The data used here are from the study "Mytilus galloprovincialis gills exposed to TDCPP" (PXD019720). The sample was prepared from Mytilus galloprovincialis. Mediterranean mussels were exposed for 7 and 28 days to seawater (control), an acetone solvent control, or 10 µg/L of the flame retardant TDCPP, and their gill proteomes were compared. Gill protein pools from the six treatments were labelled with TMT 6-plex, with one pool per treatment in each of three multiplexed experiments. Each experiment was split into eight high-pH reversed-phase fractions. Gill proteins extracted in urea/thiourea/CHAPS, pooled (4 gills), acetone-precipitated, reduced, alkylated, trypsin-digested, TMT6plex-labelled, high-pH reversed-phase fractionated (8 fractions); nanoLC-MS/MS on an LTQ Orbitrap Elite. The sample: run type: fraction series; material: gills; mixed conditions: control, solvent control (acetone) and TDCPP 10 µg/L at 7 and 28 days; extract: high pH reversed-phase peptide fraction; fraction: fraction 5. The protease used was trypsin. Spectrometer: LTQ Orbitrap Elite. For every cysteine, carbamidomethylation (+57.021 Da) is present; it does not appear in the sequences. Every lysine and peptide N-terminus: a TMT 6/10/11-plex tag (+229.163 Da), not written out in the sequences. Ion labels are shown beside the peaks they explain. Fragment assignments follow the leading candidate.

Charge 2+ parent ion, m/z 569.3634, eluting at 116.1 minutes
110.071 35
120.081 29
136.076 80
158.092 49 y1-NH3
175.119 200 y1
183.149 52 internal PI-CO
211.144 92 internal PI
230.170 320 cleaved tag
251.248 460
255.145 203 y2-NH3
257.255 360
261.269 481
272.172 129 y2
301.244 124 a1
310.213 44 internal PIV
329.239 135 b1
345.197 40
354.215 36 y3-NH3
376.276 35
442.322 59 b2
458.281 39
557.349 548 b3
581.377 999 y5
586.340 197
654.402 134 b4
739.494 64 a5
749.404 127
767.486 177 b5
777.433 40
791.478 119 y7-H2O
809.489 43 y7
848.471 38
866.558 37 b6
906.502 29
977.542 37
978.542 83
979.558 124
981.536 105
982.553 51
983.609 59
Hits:
1. VIDPIVPR: confident, 99%
Mods: only the fixed ones; Chemical formula: C50[13C]4H93N12[15N]O13; Calculated monoisotopic mass: 1136.7120 Da; Explained intensity: 59%; Backbone bonds with an ion: 7 of 7; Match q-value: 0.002; Residues whose order the peaks leave open: none